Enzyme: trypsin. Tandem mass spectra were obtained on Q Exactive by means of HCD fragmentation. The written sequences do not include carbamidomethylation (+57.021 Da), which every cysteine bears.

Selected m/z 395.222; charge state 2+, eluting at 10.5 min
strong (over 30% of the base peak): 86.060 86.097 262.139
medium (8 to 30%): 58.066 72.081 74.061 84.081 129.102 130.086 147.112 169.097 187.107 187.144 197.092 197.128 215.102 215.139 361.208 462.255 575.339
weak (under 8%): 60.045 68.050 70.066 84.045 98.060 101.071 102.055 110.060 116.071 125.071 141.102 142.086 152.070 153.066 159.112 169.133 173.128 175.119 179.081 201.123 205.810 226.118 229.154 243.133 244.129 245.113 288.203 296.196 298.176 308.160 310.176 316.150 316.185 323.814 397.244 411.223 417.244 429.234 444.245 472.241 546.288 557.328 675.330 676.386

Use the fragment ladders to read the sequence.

Precursor m/z 395.222 at 2+ works out to 788.429 Da neutral mass.

For the y series, read from the C-terminus and start from water plus a proton (19.018):
y1 147.112: +128.094 = K
y2 262.139: +115.027 = D
y3 361.208: +99.069 = V
y4 462.255: +101.047 = T
y5 575.339: +113.084 = L/I
y6 676.386: +101.047 = T
How far from the last y ion to MH+? 113.05 = A with the terminal +42.01

b ions read from the N-terminal end; the starting point is a proton (1.007):
b2 215.102: +214.095 = a mass that would fit D + V
b4 429.234: +214.132 = a mass that would fit L/I + T
MH+ less water exceeds the last b ion by 342.19, corresponding to a mass that would fit R + W

With a calculated mass of 788.428 Da, (ac)-ATLTVDK is the matched peptide. The steps do not tell L from I, so the letters chosen there are not shown by the ladders.

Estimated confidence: 0.90
Identified fragments: 86.060 a1; 262.139 y2; 86.097 immonium L/I; 187.107 a2; 462.255 y4; 197.092 b2-H2O; 147.112 y1; 215.139 internal TL; 575.339 y5; 361.208 y3; 187.144 internal TL-CO; 215.102 b2; 84.081 immonium K-NH3; 129.102 y1-H2O; 130.086 y1-NH3; 74.061 immonium T; 197.128 internal TL-H2O; 72.081 immonium V; 173.128 internal TV-CO; 316.150 internal TVD; 676.386 y6; 201.123 internal TV; 244.129 y2-H2O; 298.176 internal TLT-H2O; 316.185 internal TLT; 411.223 b4-H2O; 310.176 b3-H2O; 429.234 b4; 557.328 y5-H2O; 245.113 y2-NH3; 444.245 y4-H2O